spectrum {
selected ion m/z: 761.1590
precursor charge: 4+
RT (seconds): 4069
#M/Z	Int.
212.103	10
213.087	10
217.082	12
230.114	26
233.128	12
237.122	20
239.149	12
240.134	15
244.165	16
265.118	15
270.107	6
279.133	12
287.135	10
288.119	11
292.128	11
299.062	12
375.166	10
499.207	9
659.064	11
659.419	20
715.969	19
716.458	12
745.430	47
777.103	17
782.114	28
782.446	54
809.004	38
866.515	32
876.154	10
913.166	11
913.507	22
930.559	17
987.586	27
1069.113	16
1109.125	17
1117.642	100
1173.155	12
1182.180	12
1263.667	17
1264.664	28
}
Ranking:
1. ADTQTYQPYNKDWIKEKIYVLLRR - probable
Modifications: none; Precursor mass error: -2.2 ppm; Bonds covered: 10 of 23; Observed mass: 3040.607 Da
Peak identities: 212.103 (internal TQ-18), 217.082 (internal DT), 230.114 (internal TQ), 237.122 (internal TY-28), 265.118 (internal TY), 270.107 (b3-18), 288.119 (b3), 292.128 (internal YQ), 375.166 (internal PYN), 499.207 (b5-18), 659.419 (y10(2+)), 715.969 (y11(2+)), 745.430 (y17(3+)), 809.004 (y12(2+)), 866.515 (y13(2+)), 876.154 (y20(3+)), 930.559 (y14(2+)), 987.586 (y15(2+)), 1069.113 (y16(2+)), 1109.125 (y17-17(2+)), 1117.642 (y17(2+)), 1173.155 (y18-17(2+))

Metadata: The material is from Homo sapiens. Sample details: clinical group: rheumatoid arthritis; material: CD4+ T cells; method: LC-MS/MS Q Exactive. For digestion, trypsin was used. The method of fragmentation was HCD.